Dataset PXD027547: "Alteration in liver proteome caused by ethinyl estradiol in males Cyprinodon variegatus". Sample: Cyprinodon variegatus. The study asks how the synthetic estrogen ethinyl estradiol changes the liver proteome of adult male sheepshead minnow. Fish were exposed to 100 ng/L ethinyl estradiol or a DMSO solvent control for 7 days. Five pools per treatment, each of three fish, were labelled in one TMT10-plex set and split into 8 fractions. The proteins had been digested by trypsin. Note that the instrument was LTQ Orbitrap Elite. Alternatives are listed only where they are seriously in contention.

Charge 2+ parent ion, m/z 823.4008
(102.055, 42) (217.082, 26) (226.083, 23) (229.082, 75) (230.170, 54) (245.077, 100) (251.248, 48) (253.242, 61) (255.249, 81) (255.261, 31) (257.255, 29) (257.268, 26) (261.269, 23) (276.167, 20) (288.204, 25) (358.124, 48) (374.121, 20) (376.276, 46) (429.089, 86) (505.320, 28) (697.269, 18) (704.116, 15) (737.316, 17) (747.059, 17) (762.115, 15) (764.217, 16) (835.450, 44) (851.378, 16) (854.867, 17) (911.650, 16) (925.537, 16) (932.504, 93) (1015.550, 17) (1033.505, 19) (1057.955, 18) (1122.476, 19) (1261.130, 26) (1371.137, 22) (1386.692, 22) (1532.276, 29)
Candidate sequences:
  (ac)-ADEENLPSGWEK(tmt) (near certain, 99%)
Chemical formula: C69[13C]4H109N16[15N]O26
Matched intensity: 34%
Backbone bonds with an ion: 6 of 11
Source protein: Peptidyl-prolyl cis-trans isomerase (A0A3Q2GIR7)
Residues: 2-13
Taxon: Cyprinodon variegatus
Ion assignments:
376.276	y1
505.320	y2
835.450	y5
932.504	y6
229.082	b2
358.124	b3
697.269	b6-17
374.121	internal DEE
102.055	immonium E
230.170	cleaved tag